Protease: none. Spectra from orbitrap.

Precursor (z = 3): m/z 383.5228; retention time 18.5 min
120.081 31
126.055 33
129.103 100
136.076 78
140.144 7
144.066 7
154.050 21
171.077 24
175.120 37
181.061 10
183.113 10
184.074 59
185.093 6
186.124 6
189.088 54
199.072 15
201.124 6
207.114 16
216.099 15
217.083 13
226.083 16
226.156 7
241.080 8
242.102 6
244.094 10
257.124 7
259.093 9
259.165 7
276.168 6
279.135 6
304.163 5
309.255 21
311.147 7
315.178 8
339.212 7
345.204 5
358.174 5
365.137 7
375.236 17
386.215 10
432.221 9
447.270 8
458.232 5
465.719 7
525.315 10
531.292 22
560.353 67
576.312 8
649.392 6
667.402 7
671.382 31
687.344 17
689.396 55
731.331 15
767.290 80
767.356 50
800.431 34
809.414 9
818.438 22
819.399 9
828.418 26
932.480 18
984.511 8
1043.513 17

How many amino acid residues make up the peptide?
Residue count: 10.

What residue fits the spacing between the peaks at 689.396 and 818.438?
Delta = 129.042; match: glutamate (E) (residue mass 129.043).

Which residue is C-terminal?
Leucine or isoleucine, written L/I.

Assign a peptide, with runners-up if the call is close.
SENEEGKRSI
Conf.: confident
Alternatives: none found

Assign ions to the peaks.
{"a2": 189.088, "b2-H2O": 199.072, "y2-H2O": 201.124, "b2": 217.083, "y6++": 345.204, "y3": 375.236, "y8-NH3++": 458.232, "b8++": 465.719, "y5": 560.353, "y6-H2O": 671.382, "y6": 689.396, "y7-H2O": 800.431, "y7": 818.438, "y8": 932.480, "y9-H2O": 1043.513}